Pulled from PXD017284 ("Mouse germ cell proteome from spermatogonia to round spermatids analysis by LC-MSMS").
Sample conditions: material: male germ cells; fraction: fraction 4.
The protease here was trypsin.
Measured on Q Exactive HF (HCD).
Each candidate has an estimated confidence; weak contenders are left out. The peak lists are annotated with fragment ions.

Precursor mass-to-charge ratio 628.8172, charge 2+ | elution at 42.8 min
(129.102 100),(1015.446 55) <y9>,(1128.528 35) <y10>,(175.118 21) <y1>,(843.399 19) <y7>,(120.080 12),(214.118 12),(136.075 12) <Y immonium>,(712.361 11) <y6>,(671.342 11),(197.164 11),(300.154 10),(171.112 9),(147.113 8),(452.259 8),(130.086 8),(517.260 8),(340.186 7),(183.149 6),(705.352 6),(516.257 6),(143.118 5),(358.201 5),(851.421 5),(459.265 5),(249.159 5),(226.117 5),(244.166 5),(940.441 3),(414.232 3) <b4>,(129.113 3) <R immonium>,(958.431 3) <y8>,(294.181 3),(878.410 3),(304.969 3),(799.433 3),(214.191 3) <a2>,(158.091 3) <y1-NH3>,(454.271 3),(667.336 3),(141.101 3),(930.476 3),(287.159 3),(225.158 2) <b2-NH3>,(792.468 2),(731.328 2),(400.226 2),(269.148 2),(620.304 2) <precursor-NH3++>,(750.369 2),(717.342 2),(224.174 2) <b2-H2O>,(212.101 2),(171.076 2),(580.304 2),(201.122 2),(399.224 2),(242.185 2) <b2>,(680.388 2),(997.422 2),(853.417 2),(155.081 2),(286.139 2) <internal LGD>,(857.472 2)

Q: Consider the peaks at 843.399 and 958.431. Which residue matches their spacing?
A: The gap is 115.032, which matches aspartate (D), residue mass 115.027.

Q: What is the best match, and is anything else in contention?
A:
1. KLGDMSSYSIR 99%

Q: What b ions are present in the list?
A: b2 and b4.

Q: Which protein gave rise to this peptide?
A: Tumor protein D54 (Tpd52l2, Q9CYZ2), residues 154 to 164.